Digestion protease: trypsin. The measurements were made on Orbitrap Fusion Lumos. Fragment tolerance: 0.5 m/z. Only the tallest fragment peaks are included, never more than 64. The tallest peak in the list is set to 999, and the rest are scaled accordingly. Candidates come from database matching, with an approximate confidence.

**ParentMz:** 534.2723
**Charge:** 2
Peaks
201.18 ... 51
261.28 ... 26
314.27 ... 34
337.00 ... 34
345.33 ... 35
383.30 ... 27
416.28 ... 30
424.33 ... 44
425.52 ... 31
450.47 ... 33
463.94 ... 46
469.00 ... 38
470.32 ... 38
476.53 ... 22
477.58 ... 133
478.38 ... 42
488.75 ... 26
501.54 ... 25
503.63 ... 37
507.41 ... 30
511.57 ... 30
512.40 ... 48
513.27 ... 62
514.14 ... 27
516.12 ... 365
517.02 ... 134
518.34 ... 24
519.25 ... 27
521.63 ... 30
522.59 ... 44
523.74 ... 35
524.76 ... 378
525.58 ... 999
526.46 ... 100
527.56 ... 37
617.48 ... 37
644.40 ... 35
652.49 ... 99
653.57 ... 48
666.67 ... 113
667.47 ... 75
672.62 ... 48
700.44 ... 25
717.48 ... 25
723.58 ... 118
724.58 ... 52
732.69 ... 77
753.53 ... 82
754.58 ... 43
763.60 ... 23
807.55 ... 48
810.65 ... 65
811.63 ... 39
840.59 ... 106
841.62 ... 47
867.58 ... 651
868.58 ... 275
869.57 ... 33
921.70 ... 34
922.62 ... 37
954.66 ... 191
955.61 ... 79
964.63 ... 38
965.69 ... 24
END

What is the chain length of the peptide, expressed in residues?
10 residues in total.

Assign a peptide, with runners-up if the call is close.
LSGSADLYNK
Confidence: 99%

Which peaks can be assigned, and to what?
525.58 (precursor-H2O(2+)) | 867.58 (y8) | 868.58 (y8 M+1) | 954.66 (y9) | 723.58 (y6) | 652.49 (y5) | 955.61 (y9 M+1) | 810.65 (y7) | 724.58 (y6 M+1) | 201.18 (b2) | 653.57 (y5 M+1) | 807.55 (b8) | 424.33 (y3) | 811.63 (y7 M+1) | 345.33 (b4) | 644.40 (b7) | 921.70 (b9) | 416.28 (b5) | 261.28 (y2)

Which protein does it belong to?
isoamylase (SELMODRAFT_448678, D8T984), residues 501 to 510; the same sequence is also encoded elsewhere (other genes: 1).

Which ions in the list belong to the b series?
b2, b4, b5, b7, b8 and b9.

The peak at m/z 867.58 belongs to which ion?
m/z 867.58 is identified as y8, representing the last 8 residues (GSADLYNK), charge 1+.